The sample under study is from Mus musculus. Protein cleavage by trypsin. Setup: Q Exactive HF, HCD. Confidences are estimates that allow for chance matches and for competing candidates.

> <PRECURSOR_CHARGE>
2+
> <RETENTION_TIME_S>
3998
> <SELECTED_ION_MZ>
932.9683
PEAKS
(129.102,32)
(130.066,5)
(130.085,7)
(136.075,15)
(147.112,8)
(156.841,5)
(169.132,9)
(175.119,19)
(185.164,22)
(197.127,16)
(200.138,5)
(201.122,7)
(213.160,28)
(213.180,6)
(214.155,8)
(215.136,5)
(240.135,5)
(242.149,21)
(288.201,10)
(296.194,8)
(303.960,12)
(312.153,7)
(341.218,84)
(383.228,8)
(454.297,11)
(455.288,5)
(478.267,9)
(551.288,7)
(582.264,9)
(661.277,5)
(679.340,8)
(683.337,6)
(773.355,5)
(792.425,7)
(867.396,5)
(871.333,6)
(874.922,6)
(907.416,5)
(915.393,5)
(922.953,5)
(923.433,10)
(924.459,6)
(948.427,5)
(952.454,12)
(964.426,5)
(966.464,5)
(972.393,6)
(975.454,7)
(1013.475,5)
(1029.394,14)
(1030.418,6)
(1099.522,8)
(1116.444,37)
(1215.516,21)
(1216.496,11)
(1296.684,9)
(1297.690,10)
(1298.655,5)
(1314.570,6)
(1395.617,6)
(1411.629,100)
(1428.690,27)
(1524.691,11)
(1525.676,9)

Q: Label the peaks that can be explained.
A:
129.10	y1-H2O
130.09	y1-NH3
147.11	y1
169.13	internal PV-CO
185.16	a2
197.13	internal PV
213.16	b2
214.16	internal LQ-CO
242.15	internal LQ
296.19	internal PVV
341.22	b3
383.23	internal PVVS
454.30	b4
582.26	y4
871.33	y6
874.92	y15-NH3 2+
924.46	prec-NH3 2+
972.39	y7
1029.39	y8
1116.44	y9
1215.52	y10
1314.57	y11
1411.63	y12
1524.69	y13

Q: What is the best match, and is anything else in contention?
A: VLQLPVVSGTC[Carbamidomethyl]EC[Carbamidomethyl]FQK
Conf.: 0.99